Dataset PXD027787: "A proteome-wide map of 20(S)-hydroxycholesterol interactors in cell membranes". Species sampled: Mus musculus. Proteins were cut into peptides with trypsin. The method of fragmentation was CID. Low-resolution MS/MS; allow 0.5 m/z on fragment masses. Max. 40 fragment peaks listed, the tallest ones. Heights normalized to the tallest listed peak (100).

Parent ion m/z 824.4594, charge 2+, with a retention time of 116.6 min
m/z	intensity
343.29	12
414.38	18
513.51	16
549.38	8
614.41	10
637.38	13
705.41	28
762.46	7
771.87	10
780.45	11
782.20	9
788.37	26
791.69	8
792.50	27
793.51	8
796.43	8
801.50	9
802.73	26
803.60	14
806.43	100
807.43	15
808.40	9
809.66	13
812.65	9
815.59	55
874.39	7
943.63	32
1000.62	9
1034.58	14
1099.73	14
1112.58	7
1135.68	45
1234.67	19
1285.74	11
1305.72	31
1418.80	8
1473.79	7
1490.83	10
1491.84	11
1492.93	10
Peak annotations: 343.29 = b1, 414.38 = b2, 513.51 = b3, 549.38 = y5, 614.41 = b4, 705.41 = y7, 796.43 = b6-H2O, 815.59 = prec-H2O++, 943.63 = b7, 1000.62 = b8, 1034.58 = y10, 1099.73 = b9, 1135.68 = y11, 1234.67 = y12, 1285.74 = b11, 1305.72 = y13, 1473.79 = b13
Candidate sequences:
1) (tmt)-LAVTSLEGVGESTR: near certain
Monoisotopic mass: 1646.9042 Da
Precursor mass error: +0.0 ppm
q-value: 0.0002
Protein match: NADPH:adrenodoxin oxidoreductase, mitochondrial (Fdxr, Q61578)
Location: 331-344
Protein's organism: Mus musculus
Precursor neutral mass: 1646.904 Da